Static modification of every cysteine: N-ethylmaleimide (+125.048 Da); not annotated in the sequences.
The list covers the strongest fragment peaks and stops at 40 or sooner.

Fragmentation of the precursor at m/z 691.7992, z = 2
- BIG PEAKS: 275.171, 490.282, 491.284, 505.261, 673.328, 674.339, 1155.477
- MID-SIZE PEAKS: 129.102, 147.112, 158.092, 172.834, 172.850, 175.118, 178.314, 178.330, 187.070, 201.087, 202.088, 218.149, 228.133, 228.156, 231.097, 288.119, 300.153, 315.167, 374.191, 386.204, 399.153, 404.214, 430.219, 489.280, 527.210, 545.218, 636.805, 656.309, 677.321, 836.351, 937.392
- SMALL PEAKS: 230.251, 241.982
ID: VQSMTADEMGGEK, high
Mods: none; Molecular formula: C54H91N15O23S2; Precursor error: -1.1 ppm; Backbone bonds with an ion: 5 of 12; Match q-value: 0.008; Precursor neutral mass: 1381.584 Da; Order not shown by the fragments: V1-Q2, A6-E12
Ion assignments: {"y1-H2O": 129.102, "y1": 147.112, "b2": 228.133, "b3": 315.167, "y8": 836.351, "y9": 937.392, "y11": 1155.477}

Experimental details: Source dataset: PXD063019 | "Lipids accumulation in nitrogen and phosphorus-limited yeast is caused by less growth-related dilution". The study covers Yarrowia lipolytica and Rhodotorula toruloides. Sample conditions: strain: IFO0880; material: cells; method: label-free data-dependent acquisition, Orbitrap Fusion Lumos. Cleaved with trypsin. Acquired with HCD fragmentation.